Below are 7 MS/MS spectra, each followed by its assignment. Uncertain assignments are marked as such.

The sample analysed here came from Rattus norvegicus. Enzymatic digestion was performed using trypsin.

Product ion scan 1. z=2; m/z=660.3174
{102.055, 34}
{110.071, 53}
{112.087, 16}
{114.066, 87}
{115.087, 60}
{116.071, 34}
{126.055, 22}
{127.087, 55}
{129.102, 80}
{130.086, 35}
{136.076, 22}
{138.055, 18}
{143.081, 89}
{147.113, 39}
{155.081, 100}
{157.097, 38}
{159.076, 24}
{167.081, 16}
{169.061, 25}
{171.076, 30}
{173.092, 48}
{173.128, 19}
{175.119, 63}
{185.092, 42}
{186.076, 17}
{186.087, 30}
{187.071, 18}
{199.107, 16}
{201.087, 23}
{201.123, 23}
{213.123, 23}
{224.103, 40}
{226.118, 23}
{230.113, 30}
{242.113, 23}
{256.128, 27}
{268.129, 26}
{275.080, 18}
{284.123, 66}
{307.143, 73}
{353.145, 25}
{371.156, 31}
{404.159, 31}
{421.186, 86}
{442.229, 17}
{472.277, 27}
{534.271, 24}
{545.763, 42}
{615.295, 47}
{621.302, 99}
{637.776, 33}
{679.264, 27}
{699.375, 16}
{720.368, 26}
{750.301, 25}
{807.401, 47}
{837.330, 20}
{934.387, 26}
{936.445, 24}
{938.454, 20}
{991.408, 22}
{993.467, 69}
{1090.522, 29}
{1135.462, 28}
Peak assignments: 147.113 -> y(1) | 307.143 -> y(2) | 421.186 -> y(3) | 534.271 -> y(4) | 621.302 -> y(5) | 720.368 -> y(6) | 807.401 -> y(7) | 936.445 -> y(8) | 993.467 -> y(9) | 1090.522 -> y(10) | 545.763 -> y(10)(2+) | 143.081 -> b(2) | 230.113 -> b(3) | 129.102 -> y(1)-H2O | 130.086 -> y(1)-NH3 | 404.159 -> y(3)-NH3 | 115.087 -> a(2) | 224.103 -> internal SPG-H2O | 242.113 -> internal SPG | 256.128 -> internal ASP | 284.123 -> internal PGE | 371.156 -> internal SPGE | 102.055 -> Imm-E
What it could be: {"AASPGESVSINC[Carbamidomethyl]K": "99%"}
Explained intensity: 47%

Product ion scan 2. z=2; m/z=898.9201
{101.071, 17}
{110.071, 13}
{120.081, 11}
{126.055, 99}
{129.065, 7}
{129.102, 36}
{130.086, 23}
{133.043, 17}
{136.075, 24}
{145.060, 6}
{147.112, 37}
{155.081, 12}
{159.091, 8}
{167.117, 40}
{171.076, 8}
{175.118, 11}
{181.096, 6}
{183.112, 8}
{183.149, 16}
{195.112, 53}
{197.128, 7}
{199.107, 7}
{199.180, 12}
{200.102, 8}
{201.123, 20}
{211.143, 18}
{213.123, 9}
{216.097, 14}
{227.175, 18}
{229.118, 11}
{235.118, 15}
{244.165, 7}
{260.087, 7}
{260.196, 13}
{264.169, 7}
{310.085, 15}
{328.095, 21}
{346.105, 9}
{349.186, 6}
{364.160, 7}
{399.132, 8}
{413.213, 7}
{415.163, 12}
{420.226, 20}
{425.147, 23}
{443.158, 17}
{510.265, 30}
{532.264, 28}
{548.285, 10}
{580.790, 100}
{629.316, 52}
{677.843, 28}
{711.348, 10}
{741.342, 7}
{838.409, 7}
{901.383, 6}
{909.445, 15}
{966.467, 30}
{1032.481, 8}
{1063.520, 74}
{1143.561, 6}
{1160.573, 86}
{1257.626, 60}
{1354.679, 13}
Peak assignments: 147.112 -> y(1) | 260.196 -> y(2) | 420.226 -> y(3) | 548.285 -> y(4) | 711.348 -> y(5) | 909.445 -> y(7) | 966.467 -> y(8) | 1063.520 -> y(9) | 532.264 -> y(9)(2+) | 1160.573 -> y(10) | 580.790 -> y(10)(2+) | 1257.626 -> y(11) | 629.316 -> y(11)(2+) | 1354.679 -> y(12) | 677.843 -> y(12)(2+) | 346.105 -> b(3) | 443.158 -> b(4) | 129.102 -> y(1)-H2O | 130.086 -> y(1)-NH3 | 328.095 -> b(3)-H2O | 425.147 -> b(4)-H2O | 415.163 -> a(4) | 155.081 -> internal PG | 167.117 -> internal PP-CO | 181.096 -> internal TP-H2O | 195.112 -> internal PP | 199.107 -> internal TP | 349.186 -> internal PPPG | 101.071 -> Imm-Q | 133.043 -> Imm-C(cam) | 136.075 -> Imm-Y
What it could be: {"C[Pyro-carbamidomethyl]TTPPPPPGPTYQC[Carbamidomethyl]LK": "70%"}

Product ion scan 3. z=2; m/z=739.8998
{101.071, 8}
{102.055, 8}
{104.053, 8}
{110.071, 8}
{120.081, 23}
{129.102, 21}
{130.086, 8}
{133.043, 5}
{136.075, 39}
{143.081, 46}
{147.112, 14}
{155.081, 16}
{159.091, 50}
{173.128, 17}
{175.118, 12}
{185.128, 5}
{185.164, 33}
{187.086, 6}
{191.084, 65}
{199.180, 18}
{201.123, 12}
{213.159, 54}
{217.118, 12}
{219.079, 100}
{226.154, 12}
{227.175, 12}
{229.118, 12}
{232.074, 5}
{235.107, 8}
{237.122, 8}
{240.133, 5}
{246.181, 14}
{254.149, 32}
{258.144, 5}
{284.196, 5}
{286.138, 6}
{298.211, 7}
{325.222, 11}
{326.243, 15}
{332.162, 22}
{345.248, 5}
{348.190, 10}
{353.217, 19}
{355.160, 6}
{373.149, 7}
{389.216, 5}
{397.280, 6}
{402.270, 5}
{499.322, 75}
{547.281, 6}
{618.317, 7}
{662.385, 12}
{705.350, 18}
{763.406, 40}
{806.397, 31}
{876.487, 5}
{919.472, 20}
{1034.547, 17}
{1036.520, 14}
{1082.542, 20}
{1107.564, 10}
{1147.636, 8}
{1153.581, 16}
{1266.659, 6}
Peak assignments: 147.112 -> y(1) | 246.181 -> y(2) | 345.248 -> y(3) | 402.270 -> y(4) | 499.322 -> y(5) | 662.385 -> y(6) | 1034.547 -> y(10) | 1147.636 -> y(11) | 219.079 -> b(2) | 332.162 -> b(3) | 129.102 -> y(1)-H2O | 130.086 -> y(1)-NH3 | 191.084 -> a(2) | 240.133 -> internal GVT-H2O | 254.149 -> internal PGV | 258.144 -> internal GVT | 286.138 -> internal IDG | 353.217 -> internal PGVV | 104.053 -> Imm-M | 136.075 -> Imm-Y
What it could be: {"SMIIDGVTYPGVVK": "99%"}
Explained intensity: 42% | From protein: Inter alpha-trypsin inhibitor, heavy chain 4 (Itih4, F7EYF5)

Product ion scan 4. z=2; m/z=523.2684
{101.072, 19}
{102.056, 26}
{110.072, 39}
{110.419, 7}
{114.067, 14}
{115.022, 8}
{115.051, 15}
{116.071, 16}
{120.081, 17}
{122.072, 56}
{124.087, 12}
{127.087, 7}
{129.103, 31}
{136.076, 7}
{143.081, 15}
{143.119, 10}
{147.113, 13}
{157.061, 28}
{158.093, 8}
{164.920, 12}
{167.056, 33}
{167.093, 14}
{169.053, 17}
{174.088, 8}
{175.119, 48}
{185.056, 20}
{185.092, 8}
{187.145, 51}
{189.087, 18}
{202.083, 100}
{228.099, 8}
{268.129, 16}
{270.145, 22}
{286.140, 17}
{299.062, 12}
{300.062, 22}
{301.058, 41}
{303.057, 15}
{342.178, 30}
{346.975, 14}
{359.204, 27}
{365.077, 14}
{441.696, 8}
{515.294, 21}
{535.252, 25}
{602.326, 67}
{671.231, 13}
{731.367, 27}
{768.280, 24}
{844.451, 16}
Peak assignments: 175.119 -> y(1) | 359.204 -> y(3) | 515.294 -> y(5) | 602.326 -> y(6) | 731.367 -> y(7) | 844.451 -> y(8) | 202.083 -> b(2) | 158.093 -> y(1)-NH3 | 342.178 -> y(3)-NH3 | 185.056 -> b(2)-NH3 | 174.088 -> a(2) | 102.056 -> Imm-E
What it could be: {"SNLESGVPSR": "99%"}
Explained intensity: 36% | From protein: Ig-like domain-containing protein (A0ABK0M2P2)

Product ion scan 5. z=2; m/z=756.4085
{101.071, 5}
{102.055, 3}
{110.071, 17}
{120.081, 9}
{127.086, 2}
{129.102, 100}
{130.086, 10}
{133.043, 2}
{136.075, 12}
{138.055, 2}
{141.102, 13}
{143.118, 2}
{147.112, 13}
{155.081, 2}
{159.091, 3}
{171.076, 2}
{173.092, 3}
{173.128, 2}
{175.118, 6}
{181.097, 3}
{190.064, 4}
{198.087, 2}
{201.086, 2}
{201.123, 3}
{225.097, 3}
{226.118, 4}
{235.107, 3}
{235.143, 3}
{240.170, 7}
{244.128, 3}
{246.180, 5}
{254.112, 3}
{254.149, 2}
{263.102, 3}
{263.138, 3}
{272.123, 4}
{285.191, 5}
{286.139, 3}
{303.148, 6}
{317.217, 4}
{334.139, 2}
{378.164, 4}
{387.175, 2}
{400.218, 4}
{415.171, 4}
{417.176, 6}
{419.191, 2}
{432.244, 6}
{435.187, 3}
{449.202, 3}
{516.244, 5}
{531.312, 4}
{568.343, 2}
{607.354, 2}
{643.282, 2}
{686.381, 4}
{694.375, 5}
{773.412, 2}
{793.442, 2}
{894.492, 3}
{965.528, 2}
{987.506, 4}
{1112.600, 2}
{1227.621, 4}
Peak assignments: 147.112 -> y(1) | 246.180 -> y(2) | 317.217 -> y(3) | 432.244 -> y(4) | 531.312 -> y(5) | 694.375 -> y(6) | 793.442 -> y(7) | 894.492 -> y(8) | 965.528 -> y(9) | 1112.600 -> y(10) | 1227.621 -> y(11) | 285.191 -> b(2) | 400.218 -> b(3) | 130.086 -> y(1)-NH3 | 129.102 -> a(1) | 155.081 -> internal AT-H2O | 173.092 -> internal AT | 173.128 -> internal TV-CO | 201.123 -> internal TV | 235.107 -> internal DF-CO | 235.143 -> internal VY-CO | 244.128 -> internal KD | 263.102 -> internal DF | 263.138 -> internal VY | 286.139 -> internal VDA | 334.139 -> internal DFA | 378.164 -> internal YVD | 435.187 -> internal DFAT | 449.202 -> internal YVDA | 120.081 -> Imm-F | 136.075 -> Imm-Y
What it could be: {"[Carbamidomethyl]-VKDFATVYVDAVK": "75%"}

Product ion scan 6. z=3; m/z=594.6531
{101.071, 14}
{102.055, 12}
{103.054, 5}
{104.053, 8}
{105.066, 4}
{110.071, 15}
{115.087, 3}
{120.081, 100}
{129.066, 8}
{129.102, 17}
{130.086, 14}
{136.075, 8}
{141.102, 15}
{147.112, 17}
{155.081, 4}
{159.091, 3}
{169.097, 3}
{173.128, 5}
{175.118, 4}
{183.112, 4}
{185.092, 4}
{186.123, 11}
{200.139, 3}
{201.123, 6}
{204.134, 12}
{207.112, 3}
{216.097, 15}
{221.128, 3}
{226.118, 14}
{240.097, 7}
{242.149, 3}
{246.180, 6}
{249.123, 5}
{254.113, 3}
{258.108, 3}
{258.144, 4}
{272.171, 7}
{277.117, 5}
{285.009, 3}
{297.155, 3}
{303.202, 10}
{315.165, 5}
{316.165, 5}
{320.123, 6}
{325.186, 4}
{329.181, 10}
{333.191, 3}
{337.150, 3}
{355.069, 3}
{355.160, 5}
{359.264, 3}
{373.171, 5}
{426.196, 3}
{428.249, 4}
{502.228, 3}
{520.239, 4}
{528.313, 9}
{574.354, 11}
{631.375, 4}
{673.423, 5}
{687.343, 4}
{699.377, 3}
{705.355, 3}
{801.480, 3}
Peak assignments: 147.112 -> y(1) | 246.180 -> y(2) | 359.264 -> y(3) | 574.354 -> y(5) | 673.423 -> y(6) | 801.480 -> y(7) | 186.123 -> b(1) | 333.191 -> b(2) | 705.355 -> b(6) | 129.102 -> y(1)-H2O | 130.086 -> y(1)-NH3 | 316.165 -> b(2)-NH3 | 207.112 -> b(3)-NH3(2+) | 687.343 -> b(6)-H2O | 297.155 -> internal QVS-H2O | 315.165 -> internal QVS | 329.181 -> internal SQL | 373.171 -> internal PSST | 428.249 -> internal VSQL | 520.239 -> internal PSSTF | 101.071 -> Imm-Q | 102.055 -> Imm-E | 120.081 -> Imm-F
What it could be: {"[Carbamidomethyl]-KFPSSTFEQVSQLVK": "85%"}
Explained intensity: 52% | From protein: Vitamin D-binding protein (Gc, P04276)

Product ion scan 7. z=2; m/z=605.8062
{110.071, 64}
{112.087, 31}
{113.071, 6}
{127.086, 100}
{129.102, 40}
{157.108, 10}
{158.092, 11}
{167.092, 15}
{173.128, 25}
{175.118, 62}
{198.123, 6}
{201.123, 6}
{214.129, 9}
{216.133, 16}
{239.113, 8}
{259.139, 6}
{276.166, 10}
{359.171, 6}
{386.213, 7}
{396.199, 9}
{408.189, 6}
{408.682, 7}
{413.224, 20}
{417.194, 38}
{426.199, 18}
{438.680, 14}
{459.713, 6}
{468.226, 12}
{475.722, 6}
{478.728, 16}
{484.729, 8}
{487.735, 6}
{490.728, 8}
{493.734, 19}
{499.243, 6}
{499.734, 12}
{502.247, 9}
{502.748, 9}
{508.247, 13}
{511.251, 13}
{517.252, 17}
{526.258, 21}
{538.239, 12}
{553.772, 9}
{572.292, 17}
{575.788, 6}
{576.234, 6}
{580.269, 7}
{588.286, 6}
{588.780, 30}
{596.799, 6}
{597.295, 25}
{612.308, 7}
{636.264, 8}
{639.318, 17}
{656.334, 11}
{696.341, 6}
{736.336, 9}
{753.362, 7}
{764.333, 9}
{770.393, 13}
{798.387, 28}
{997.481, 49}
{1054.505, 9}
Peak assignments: 175.118 -> y(1) | 276.166 -> y(2) | 413.224 -> y(3) | 639.318 -> y(5) | 753.362 -> y(6) | 997.481 -> y(8) | 499.243 -> y(8)(2+) | 214.129 -> b(1) | 572.292 -> b(4) | 798.387 -> b(6) | 468.226 -> b(7)(2+) | 157.108 -> y(1)-H2O | 158.092 -> y(1)-NH3 | 259.139 -> y(2)-NH3 | 396.199 -> y(3)-NH3 | 736.336 -> y(6)-NH3 | 490.728 -> y(8)-NH3(2+) | 459.713 -> b(7)-NH3(2+) | 770.393 -> a(6) | 596.799 -> parent-H2O(2+) | 597.295 -> parent-NH3(2+) | 359.171 -> internal PFN | 110.071 -> Imm-H | 112.087 -> Imm-R-NH3
What it could be: {"[Carbamidomethyl]-RPFNPEHTR": "85%"}
Explained intensity: 43%